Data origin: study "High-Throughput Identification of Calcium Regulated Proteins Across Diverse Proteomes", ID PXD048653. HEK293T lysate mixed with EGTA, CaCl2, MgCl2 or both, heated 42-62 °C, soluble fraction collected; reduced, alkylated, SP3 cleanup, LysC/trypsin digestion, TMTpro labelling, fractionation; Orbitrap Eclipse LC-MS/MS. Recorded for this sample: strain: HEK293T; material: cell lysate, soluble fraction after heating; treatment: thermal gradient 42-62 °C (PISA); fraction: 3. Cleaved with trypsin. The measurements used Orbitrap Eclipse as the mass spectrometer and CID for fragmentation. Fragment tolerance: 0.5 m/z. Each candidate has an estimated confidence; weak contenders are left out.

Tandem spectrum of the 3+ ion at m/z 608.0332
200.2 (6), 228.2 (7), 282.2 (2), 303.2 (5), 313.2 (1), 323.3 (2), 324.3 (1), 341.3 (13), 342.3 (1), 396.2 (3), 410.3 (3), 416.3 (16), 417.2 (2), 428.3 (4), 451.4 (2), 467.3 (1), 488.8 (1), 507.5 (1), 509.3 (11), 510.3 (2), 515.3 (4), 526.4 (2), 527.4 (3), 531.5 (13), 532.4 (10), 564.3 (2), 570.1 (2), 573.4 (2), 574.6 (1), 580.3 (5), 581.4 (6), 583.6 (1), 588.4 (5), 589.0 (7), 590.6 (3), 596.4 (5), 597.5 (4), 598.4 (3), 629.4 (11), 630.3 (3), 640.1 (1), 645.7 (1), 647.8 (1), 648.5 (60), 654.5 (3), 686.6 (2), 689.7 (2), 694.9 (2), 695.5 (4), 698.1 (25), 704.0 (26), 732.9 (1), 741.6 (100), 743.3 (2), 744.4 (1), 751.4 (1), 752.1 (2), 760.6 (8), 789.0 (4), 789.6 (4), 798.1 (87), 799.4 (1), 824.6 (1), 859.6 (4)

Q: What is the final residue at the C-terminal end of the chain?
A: Arginine, R.

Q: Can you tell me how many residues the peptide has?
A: Its length is 14 residues.

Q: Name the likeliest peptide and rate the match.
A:
- NLLSVAYK(+304.21)NVIGAR, probability 0.99

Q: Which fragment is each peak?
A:
303.2: y3
416.3: y4
515.3: y5
629.4: y6
531.5: y7^2+
648.5: y9^2+
698.1: y10^2+
741.6: y11^2+
798.1: y12^2+
341.3: b3
428.3: b4
527.4: b5
654.5: b9^2+
704.0: b10^2+
760.6: b11^2+
323.3: b3-H2O
410.3: b4-H2O
509.3: b5-H2O
581.4: b6-NH3
200.2: a2
417.2: y4 M+1
510.3: b5-H2O M+1
630.3: y6 M+1

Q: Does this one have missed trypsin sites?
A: 1; cleavage was missed after K8.